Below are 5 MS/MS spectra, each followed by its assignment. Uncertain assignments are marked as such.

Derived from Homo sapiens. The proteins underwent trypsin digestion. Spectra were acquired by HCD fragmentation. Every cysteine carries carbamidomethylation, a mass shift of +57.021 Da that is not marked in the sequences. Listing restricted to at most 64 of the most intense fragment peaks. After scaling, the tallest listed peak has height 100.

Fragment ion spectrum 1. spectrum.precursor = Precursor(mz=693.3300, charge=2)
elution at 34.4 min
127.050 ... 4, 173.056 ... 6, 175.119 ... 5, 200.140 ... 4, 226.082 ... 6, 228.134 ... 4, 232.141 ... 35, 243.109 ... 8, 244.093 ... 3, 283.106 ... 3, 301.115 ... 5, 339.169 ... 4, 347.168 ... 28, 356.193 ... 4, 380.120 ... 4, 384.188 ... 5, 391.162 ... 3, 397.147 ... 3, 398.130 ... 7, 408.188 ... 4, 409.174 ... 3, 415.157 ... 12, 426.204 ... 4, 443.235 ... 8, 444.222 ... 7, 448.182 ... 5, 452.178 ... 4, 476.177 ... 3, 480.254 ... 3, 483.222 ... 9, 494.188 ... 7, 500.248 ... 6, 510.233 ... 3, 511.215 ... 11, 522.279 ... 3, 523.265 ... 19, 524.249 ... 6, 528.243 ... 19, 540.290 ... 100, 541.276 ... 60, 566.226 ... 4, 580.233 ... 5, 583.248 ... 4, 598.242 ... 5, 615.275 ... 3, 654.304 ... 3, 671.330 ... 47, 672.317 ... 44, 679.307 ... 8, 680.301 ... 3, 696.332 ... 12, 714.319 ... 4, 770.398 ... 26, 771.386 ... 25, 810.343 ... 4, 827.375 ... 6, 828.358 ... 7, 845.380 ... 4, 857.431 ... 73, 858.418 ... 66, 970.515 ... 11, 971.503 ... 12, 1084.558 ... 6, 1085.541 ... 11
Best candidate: GDQNLSVMPPN[+0.9840]GR 0.99
Mods: deamidation on N11
Theoretical neutral mass: 1384.6405 Da
Peak annotations:
127.050 ... 4 [?], 173.056 ... 6 [b(2)], 175.119 ... 5 [y(1)], 200.140 ... 4 [internal NL-CO], 226.082 ... 6 [?], 228.134 ... 4 [internal NL], 232.141 ... 35 [y(2)], 243.109 ... 8 [internal QN], 244.093 ... 3 [internal DQ], 283.106 ... 3 [b(3)-H2O], 301.115 ... 5 [b(3)], 339.169 ... 4 [?], 347.168 ... 28 [y(3)], 356.193 ... 4 [internal QNL], 380.120 ... 4 [?], 384.188 ... 5 [?], 391.162 ... 3 [?], 397.147 ... 3 [b(4)-H2O], 398.130 ... 7 [b(4)-NH3], 408.188 ... 4 [?], 409.174 ... 3 [?], 415.157 ... 12 [b(4)], 426.204 ... 4 [?], 443.235 ... 8 [?], 444.222 ... 7 [y(4)], 448.182 ... 5 [?], 452.178 ... 4 [?], 476.177 ... 3 [?], 480.254 ... 3 [?], 483.222 ... 9 [?], 494.188 ... 7 [?], 500.248 ... 6 [a(5)], 510.233 ... 3 [b(5)-H2O], 511.215 ... 11 [b(5)-NH3], 522.279 ... 3 [?], 523.265 ... 19 [?], 524.249 ... 6 [y(5)-NH3], 528.243 ... 19 [b(5)], 540.290 ... 100 [?], 541.276 ... 60 [y(5)], 566.226 ... 4 [?], 580.233 ... 5 [?], 583.248 ... 4 [?], 598.242 ... 5 [b(6)-NH3], 615.275 ... 3 [b(6)], 654.304 ... 3 [?], 671.330 ... 47 [?], 672.317 ... 44 [y(6)], 679.307 ... 8 [?], 680.301 ... 3 [?], 696.332 ... 12 [b(7)-H2O], 714.319 ... 4 [?], 770.398 ... 26 [?], 771.386 ... 25 [y(7)], 810.343 ... 4 [?], 827.375 ... 6 [b(8)-H2O], 828.358 ... 7 [b(8)-NH3], 845.380 ... 4 [b(8)], 857.431 ... 73 [?], 858.418 ... 66 [y(8)], 970.515 ... 11 [?], 971.503 ... 12 [y(9)], 1084.558 ... 6 [?], 1085.541 ... 11 [y(10)]

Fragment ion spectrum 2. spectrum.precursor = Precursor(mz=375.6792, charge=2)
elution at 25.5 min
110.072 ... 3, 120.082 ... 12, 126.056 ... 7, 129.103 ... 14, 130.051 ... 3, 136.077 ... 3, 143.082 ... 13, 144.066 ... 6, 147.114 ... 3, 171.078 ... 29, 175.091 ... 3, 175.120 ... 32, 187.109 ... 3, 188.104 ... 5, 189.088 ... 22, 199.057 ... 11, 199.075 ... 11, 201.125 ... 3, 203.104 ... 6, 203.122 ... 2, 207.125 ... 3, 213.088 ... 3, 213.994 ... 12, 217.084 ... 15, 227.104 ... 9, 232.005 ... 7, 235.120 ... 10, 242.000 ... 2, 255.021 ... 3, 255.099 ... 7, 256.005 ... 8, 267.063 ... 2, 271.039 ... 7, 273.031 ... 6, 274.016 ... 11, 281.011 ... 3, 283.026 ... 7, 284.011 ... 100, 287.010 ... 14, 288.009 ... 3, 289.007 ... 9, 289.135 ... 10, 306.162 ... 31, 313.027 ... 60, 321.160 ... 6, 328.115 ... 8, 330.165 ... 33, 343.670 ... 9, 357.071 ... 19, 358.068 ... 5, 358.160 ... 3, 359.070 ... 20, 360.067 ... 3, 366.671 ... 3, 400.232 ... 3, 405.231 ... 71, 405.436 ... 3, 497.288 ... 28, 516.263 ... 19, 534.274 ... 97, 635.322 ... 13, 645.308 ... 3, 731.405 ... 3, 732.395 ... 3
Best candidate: N[+0.9840]TEVMR 0.99
Mods: deamidation on N1
Theoretical neutral mass: 749.3378 Da
Peak annotations:
110.072 ... 3 [?], 120.082 ... 12 [?], 126.056 ... 7 [?], 129.103 ... 14 [?], 130.051 ... 3 [?], 136.077 ... 3 [?], 143.082 ... 13 [?], 144.066 ... 6 [?], 147.114 ... 3 [?], 171.078 ... 29 [?], 175.091 ... 3 [?], 175.120 ... 32 [y(1)], 187.109 ... 3 [?], 188.104 ... 5 [?], 189.088 ... 22 [a(2)], 199.057 ... 11 [?], 199.075 ... 11 [b(2)-H2O], 201.125 ... 3 [?], 203.104 ... 6 [?], 203.122 ... 2 [?], 207.125 ... 3 [?], 213.088 ... 3 [?], 213.994 ... 12 [?], 217.084 ... 15 [b(2)], 227.104 ... 9 [?], 232.005 ... 7 [?], 235.120 ... 10 [?], 242.000 ... 2 [?], 255.021 ... 3 [?], 255.099 ... 7 [?], 256.005 ... 8 [?], 267.063 ... 2 [?], 271.039 ... 7 [?], 273.031 ... 6 [?], 274.016 ... 11 [?], 281.011 ... 3 [?], 283.026 ... 7 [?], 284.011 ... 100 [?], 287.010 ... 14 [?], 288.009 ... 3 [?], 289.007 ... 9 [?], 289.135 ... 10 [y(2)-NH3], 306.162 ... 31 [y(2)], 313.027 ... 60 [?], 321.160 ... 6 [?], 328.115 ... 8 [b(3)-H2O], 330.165 ... 33 [?], 343.670 ... 9 [?], 357.071 ... 19 [?], 358.068 ... 5 [?], 358.160 ... 3 [?], 359.070 ... 20 [?], 360.067 ... 3 [?], 366.671 ... 3 [precursor-H2O^2], 400.232 ... 3 [?], 405.231 ... 71 [y(3)], 405.436 ... 3 [?], 497.288 ... 28 [?], 516.263 ... 19 [y(4)-H2O], 534.274 ... 97 [y(4)], 635.322 ... 13 [y(5)], 645.308 ... 3 [?], 731.405 ... 3 [?], 732.395 ... 3 [?]

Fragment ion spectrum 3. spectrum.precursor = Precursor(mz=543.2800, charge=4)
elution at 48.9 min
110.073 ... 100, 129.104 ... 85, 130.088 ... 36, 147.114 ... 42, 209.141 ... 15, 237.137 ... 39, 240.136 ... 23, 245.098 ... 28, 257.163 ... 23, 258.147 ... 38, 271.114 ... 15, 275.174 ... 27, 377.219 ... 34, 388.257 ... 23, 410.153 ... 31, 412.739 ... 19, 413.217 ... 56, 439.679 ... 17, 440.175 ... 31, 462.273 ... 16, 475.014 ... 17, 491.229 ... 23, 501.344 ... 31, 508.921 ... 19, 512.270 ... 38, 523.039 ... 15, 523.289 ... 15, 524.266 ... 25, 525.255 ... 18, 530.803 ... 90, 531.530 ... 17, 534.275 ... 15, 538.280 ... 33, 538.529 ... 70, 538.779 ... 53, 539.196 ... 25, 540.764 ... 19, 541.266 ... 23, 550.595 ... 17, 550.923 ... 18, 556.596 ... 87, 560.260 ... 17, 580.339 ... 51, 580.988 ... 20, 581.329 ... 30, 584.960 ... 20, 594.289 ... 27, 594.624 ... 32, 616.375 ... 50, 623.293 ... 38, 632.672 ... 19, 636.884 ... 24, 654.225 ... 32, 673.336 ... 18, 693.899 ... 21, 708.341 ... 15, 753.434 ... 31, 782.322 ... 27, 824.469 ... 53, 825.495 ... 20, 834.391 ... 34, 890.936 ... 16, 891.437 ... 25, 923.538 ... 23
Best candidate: CLHEDKNLVHVAHDLIQK selected as M+1 0.60; else CLHEDKN[+0.9840]LVHVAHDLIQK 0.30
Peak annotations for the first candidate:
110.073 ... 100 [immonium H], 129.104 ... 85 [y(1)-H2O], 130.088 ... 36 [y(1)-NH3], 147.114 ... 42 [y(1)], 209.141 ... 15 [internal VH-CO], 237.137 ... 39 [internal VH], 240.136 ... 23 [?], 245.098 ... 28 [?], 257.163 ... 23 [y(2)-H2O], 258.147 ... 38 [y(2)-NH3], 271.114 ... 15 [?], 275.174 ... 27 [y(2)], 377.219 ... 34 [y(6)^2], 388.257 ... 23 [y(3)], 410.153 ... 31 [?], 412.739 ... 19 [y(7)^2], 413.217 ... 56 [?], 439.679 ... 17 [?], 440.175 ... 31 [?], 462.273 ... 16 [y(8)^2], 475.014 ... 17 [?], 491.229 ... 23 [?], 501.344 ... 31 [y(4)], 508.921 ... 19 [?], 512.270 ... 38 [?], 523.039 ... 15 [?], 523.289 ... 15 [?], 524.266 ... 25 [?], 525.255 ... 18 [?], 530.803 ... 90 [y(9)^2], 531.530 ... 17 [?], 534.275 ... 15 [?], 538.280 ... 33 [?], 538.529 ... 70 [precursor-H2O^4], 538.779 ... 53 [precursor-NH3^4], 539.196 ... 25 [?], 540.764 ... 19 [?], 541.266 ... 23 [?], 550.595 ... 17 [?], 550.923 ... 18 [?], 556.596 ... 87 [?], 560.260 ... 17 [?], 580.339 ... 51 [y(10)^2], 580.988 ... 20 [?], 581.329 ... 30 [?], 584.960 ... 20 [?], 594.289 ... 27 [?], 594.624 ... 32 [?], 616.375 ... 50 [y(5)], 623.293 ... 38 [?], 632.672 ... 19 [y(16)^3], 636.884 ... 24 [y(11)^2], 654.225 ... 32 [?], 673.336 ... 18 [b(11)^2], 693.899 ... 21 [y(12)^2], 708.341 ... 15 [?], 753.434 ... 31 [y(6)], 782.322 ... 27 [?], 824.469 ... 53 [y(7)], 825.495 ... 20 [?], 834.391 ... 34 [?], 890.936 ... 16 [?], 891.437 ... 25 [b(15)^2], 923.538 ... 23 [y(8)]

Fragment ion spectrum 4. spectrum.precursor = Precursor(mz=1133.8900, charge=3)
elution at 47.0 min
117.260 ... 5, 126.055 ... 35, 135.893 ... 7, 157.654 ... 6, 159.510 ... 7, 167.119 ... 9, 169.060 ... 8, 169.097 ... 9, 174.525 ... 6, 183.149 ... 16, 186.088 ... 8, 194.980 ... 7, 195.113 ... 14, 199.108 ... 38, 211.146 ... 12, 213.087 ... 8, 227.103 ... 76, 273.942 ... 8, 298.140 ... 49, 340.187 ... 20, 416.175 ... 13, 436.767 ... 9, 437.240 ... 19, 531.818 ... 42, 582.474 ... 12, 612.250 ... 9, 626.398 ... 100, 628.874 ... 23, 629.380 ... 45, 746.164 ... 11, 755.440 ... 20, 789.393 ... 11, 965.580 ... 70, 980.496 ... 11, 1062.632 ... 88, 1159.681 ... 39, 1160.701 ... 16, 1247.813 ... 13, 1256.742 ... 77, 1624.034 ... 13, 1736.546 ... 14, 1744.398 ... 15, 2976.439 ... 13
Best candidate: NAETPEATTQQETDTDLPEAPPPPLEPAVIAR selected as M+1 0.70; else NAETPEATTQ[+0.9840]QETDTDLPEAPPPPLEPAVIAR 0.10; else NAETPEATTQQ[+0.9840]ETDTDLPEAPPPPLEPAVIAR 0.10
Peak annotations for the first candidate:
117.260 ... 5 [?], 126.055 ... 35 [?], 135.893 ... 7 [?], 157.654 ... 6 [?], 159.510 ... 7 [?], 167.119 ... 9 [internal PP-CO], 169.060 ... 8 [b(2)-NH3], 169.097 ... 9 [internal AP], 174.525 ... 6 [?], 183.149 ... 16 [internal LP-CO], 186.088 ... 8 [b(2)], 194.980 ... 7 [?], 195.113 ... 14 [internal PP], 199.108 ... 38 [internal TP], 211.146 ... 12 [internal LP], 213.087 ... 8 [?], 227.103 ... 76 [internal PE], 273.942 ... 8 [?], 298.140 ... 49 [internal PEA], 340.187 ... 20 [internal LPE], 416.175 ... 13 [b(4)], 436.767 ... 9 [?], 437.240 ... 19 [internal PPLE], 531.818 ... 42 [y(10)^2], 582.474 ... 12 [?], 612.250 ... 9 [?], 626.398 ... 100 [y(6)], 628.874 ... 23 [y(12)^2], 629.380 ... 45 [y(12)^2 isotope], 746.164 ... 11 [?], 755.440 ... 20 [y(7)], 789.393 ... 11 [?], 965.580 ... 70 [y(9)], 980.496 ... 11 [?], 1062.632 ... 88 [y(10)], 1159.681 ... 39 [y(11)], 1160.701 ... 16 [?], 1247.813 ... 13 [?], 1256.742 ... 77 [y(12)], 1624.034 ... 13 [?], 1736.546 ... 14 [?], 1744.398 ... 15 [?], 2976.439 ... 13 [?]

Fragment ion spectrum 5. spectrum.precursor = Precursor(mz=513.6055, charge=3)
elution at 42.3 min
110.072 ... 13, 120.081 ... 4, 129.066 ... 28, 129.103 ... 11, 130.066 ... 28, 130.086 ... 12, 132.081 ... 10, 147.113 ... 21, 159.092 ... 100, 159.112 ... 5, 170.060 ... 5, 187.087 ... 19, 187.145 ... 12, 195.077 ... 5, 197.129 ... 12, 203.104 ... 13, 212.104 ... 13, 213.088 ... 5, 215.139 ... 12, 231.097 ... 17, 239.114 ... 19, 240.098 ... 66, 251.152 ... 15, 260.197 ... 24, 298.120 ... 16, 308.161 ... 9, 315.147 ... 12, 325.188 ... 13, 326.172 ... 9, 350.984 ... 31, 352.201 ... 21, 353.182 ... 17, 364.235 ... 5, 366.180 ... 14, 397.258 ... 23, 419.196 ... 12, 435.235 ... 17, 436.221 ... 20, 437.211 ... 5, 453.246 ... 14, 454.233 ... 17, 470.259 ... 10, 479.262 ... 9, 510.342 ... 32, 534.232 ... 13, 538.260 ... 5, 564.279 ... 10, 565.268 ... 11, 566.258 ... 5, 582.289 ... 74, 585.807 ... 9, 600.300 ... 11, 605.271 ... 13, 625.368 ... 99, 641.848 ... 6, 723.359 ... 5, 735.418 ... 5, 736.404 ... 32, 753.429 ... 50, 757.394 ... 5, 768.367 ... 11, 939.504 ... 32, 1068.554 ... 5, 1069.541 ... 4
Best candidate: QQLTEWQDLHLK 0.99
Mods: none
Theoretical neutral mass: 1537.7889 Da
Peak annotations:
110.072 ... 13 [immonium H], 120.081 ... 4 [?], 129.066 ... 28 [?], 129.103 ... 11 [y(1)-H2O], 130.066 ... 28 [?], 130.086 ... 12 [y(1)-NH3], 132.081 ... 10 [?], 147.113 ... 21 [y(1)], 159.092 ... 100 [immonium W], 159.112 ... 5 [?], 170.060 ... 5 [?], 187.087 ... 19 [?], 187.145 ... 12 [internal LT-CO], 195.077 ... 5 [?], 197.129 ... 12 [internal LT-H2O], 203.104 ... 13 [internal TE-CO], 212.104 ... 13 [?], 213.088 ... 5 [internal TE-H2O], 215.139 ... 12 [internal LT], 231.097 ... 17 [internal TE], 239.114 ... 19 [b(2)-H2O], 240.098 ... 66 [b(2)-NH3], 251.152 ... 15 [internal LH], 260.197 ... 24 [y(2)], 298.120 ... 16 [?], 308.161 ... 9 [?], 315.147 ... 12 [internal WQ], 325.188 ... 13 [?], 326.172 ... 9 [?], 350.984 ... 31 [?], 352.201 ... 21 [b(3)-H2O], 353.182 ... 17 [b(3)-NH3], 364.235 ... 5 [internal LHL], 366.180 ... 14 [internal DLH], 397.258 ... 23 [y(3)], 419.196 ... 12 [?], 435.235 ... 17 [?], 436.221 ... 20 [?], 437.211 ... 5 [?], 453.246 ... 14 [b(4)-H2O], 454.233 ... 17 [b(4)-NH3], 470.259 ... 10 [y(7)^2], 479.262 ... 9 [internal DLHL], 510.342 ... 32 [y(4)], 534.232 ... 13 [?], 538.260 ... 5 [?], 564.279 ... 10 [?], 565.268 ... 11 [?], 566.258 ... 5 [?], 582.289 ... 74 [b(5)-H2O], 585.807 ... 9 [?], 600.300 ... 11 [b(5)], 605.271 ... 13 [?], 625.368 ... 99 [y(5)], 641.848 ... 6 [y(10)^2], 723.359 ... 5 [?], 735.418 ... 5 [y(6)-H2O], 736.404 ... 32 [y(6)-NH3], 753.429 ... 50 [y(6)], 757.394 ... 5 [?], 768.367 ... 11 [b(6)-H2O], 939.504 ... 32 [y(7)], 1068.554 ... 5 [y(8)], 1069.541 ... 4 [?]